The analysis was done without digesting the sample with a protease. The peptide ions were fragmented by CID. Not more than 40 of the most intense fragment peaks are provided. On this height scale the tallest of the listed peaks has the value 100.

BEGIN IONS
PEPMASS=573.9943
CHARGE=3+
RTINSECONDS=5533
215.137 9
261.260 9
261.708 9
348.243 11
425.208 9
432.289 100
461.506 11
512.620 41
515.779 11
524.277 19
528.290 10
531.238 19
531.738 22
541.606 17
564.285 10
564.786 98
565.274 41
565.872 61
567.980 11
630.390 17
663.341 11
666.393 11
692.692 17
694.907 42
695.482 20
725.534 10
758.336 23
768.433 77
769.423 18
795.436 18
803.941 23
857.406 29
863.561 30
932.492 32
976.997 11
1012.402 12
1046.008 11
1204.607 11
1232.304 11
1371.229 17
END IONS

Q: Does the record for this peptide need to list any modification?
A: Yes. Present: oxidation on M3.

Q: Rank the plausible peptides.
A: IAM(ox)EEPAVPAPLPKKI 0.99

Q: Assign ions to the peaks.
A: y6 at 695.482; y6^2+ at 348.243; y8 at 863.561; y8^2+ at 432.289; y11^2+ at 565.872; y12^2+ at 630.390; y13^2+ at 694.907; y14^2+ at 768.433; y14^3+ at 512.620; y15^2+ at 803.941; b7 at 758.336; b8 at 857.406; y15-17^2+ at 795.436